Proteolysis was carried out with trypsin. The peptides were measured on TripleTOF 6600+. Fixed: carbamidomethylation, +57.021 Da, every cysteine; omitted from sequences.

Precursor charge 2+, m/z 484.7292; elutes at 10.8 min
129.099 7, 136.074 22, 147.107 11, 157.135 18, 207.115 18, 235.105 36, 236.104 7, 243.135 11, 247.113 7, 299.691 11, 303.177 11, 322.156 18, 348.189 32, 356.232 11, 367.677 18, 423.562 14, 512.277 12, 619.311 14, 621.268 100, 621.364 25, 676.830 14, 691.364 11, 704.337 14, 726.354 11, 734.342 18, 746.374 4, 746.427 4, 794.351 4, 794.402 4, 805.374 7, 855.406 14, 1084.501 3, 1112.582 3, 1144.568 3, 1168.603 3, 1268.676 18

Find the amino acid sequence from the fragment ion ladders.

The neutral mass calculated from the precursor m/z 484.7292 and charge 2+ is 967.444 Da.

Here is the y series, read from the C-terminus and starting from water plus a proton (19.018):
y2 322.156: +303.138 = possibly M(+15.99) + R (order not shown)
y? 621.268: +299.112 = a gap of unknown composition
y? 734.342: +113.074 = L/I
y? 805.374: +71.032 = A
MH+ exceeds the last y ion by 163.08, corresponding to Y

b-ion ladder, read starting at the N-terminus, from a single proton (1.007):
b2 235.105: +234.098 = possibly A + Y, or F + S, or H + P (order not shown)
b3 348.189: +113.084 = L/I
b? 794.351: +446.162 = a gap of unknown composition
From the end of the b ladder to the whole peptide (MH+, less water): 156.09 = R

b 794.351 plus y 322.156 differs from the neutral mass plus two protons by 147.05 = M(+15.99)

Putting the steps together: YAL{299.112}M(ox)R. This is not a full sequence. L is written for L/I.

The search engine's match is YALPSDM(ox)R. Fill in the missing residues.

PSD weighs 299.112, for the gap of 299.112.
Its calculated mass is 967.443 Da, and the precursor gives 967.444.

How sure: 98%
Ions assigned:
ion	m/z
y(5)	621.268
b(2)	235.105
b(3)	348.189
immonium Y	136.074
a(2)	207.115
y(2)	322.156
y(6)^2+	367.677
y(6)	734.342
y(7)	805.374
b(7)	794.351